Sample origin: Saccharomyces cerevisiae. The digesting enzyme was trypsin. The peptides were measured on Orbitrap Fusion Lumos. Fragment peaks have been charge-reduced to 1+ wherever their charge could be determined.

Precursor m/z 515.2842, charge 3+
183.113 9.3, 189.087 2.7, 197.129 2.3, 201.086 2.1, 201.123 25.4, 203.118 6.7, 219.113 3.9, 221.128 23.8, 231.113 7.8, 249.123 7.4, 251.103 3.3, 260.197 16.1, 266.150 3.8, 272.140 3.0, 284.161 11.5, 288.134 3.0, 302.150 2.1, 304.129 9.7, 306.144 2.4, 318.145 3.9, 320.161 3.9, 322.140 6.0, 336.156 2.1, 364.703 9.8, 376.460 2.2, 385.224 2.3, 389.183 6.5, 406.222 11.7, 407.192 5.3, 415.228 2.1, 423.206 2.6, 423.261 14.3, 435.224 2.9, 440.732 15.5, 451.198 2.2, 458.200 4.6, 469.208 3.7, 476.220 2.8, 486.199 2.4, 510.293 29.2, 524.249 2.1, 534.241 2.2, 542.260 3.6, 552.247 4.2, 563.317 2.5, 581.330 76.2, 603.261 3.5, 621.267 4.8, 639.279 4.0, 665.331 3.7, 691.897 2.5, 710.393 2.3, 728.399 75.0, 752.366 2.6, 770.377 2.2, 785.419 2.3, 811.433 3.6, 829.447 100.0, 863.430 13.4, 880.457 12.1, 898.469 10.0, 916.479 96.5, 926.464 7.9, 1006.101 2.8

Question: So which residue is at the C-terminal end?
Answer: Lysine (K)

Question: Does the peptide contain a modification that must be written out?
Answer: No.

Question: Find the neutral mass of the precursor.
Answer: By the relation M = (m/z − 1.00728) × 3, M is 1542.831 Da.

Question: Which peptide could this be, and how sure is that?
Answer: ESKGLLSTFASYLK
Conf.: 99%
Lower-ranked matches: n/a

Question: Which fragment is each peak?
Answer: 183.11 int. LS-H2O; 189.09 a2; 201.12 int. LS; 219.11 int. FA; 221.13 int. TF-CO; 231.11 int. TF-H2O; 249.12 int. TF; 251.10 int. SY; 260.20 y2; 288.13 int. FAS-H2O; 302.15 int. TFA-H2O; 304.13 int. ASY-H2O; 306.14 int. FAS; 318.15 int. STF-H2O; 320.16 int. TFA; 322.14 int. ASY; 336.16 int. STF; 364.70 y6++; 406.22 y7-H2O++; 407.19 int. STFA; 415.23 y7++; 423.26 y3; 435.22 int. ASYL; 469.21 int. FASY; 510.29 y4; 563.32 y5-H2O; 581.33 y5; 710.39 y6-H2O; 728.40 y6; 811.43 y7-H2O; 829.45 y7; 898.47 y8-H2O; 916.48 y8